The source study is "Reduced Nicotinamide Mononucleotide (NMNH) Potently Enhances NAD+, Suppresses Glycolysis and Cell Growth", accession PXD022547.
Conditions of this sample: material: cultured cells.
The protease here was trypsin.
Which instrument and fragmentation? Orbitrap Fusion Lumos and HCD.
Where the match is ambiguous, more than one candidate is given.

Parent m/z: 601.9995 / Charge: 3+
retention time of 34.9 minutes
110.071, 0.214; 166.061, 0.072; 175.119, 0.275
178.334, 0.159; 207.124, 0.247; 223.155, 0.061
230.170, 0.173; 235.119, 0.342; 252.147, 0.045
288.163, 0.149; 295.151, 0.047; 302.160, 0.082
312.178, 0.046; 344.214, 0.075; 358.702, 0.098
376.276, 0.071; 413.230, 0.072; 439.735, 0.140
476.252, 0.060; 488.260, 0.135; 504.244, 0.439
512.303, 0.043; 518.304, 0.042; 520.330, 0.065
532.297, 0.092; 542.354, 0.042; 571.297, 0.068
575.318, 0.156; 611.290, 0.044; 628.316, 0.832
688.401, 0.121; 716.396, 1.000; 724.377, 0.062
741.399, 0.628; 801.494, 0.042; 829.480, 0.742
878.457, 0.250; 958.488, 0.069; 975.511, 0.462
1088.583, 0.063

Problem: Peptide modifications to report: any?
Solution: Yes, this peptide has a TMT 6/10/11-plex tag on the N-terminus and carbamidomethylation on C2.

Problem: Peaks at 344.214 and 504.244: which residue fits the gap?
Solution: The interval measures 160.030 and matches cysteine (C) with carbamidomethylation, residue mass 160.031.

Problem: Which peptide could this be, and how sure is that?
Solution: (tmt)-NC(cam)VILPHIGSATHR
Estimated confidence: secure, 99%

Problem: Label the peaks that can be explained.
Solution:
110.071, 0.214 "H immonium"; 166.061, 0.072 "unassigned"; 175.119, 0.275 "y1"
178.334, 0.159 "unassigned"; 207.124, 0.247 "int PH-CO"; 223.155, 0.061 "unassigned"
230.170, 0.173 "intact tag"; 235.119, 0.342 "int PH"; 252.147, 0.045 "unassigned"
288.163, 0.149 "unassigned"; 295.151, 0.047 "y2-NH3"; 302.160, 0.082 "unassigned"
312.178, 0.046 "y2"; 344.214, 0.075 "b1"; 358.702, 0.098 "unassigned"
376.276, 0.071 "unassigned"; 413.230, 0.072 "y3"; 439.735, 0.140 "y8^2"
476.252, 0.060 "a2"; 488.260, 0.135 "y9^2"; 504.244, 0.439 "b2"
512.303, 0.043 "unassigned"; 518.304, 0.042 "unassigned"; 520.330, 0.065 "unassigned"
532.297, 0.092 "b7^2"; 542.354, 0.042 "unassigned"; 571.297, 0.068 "y5"
575.318, 0.156 "a3"; 611.290, 0.044 "y6-NH3"; 628.316, 0.832 "y6"
688.401, 0.121 "a4"; 716.396, 1.000 "b4"; 724.377, 0.062 "y7-NH3"
741.399, 0.628 "y7"; 801.494, 0.042 "unassigned"; 829.480, 0.742 "b5"
878.457, 0.250 "y8"; 958.488, 0.069 "y9-NH3"; 975.511, 0.462 "y9"
1088.583, 0.063 "unassigned"

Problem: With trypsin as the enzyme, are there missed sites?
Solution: None present.

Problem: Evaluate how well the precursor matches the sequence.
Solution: The expected m/z is 601.9998, making the error -0.5 ppm.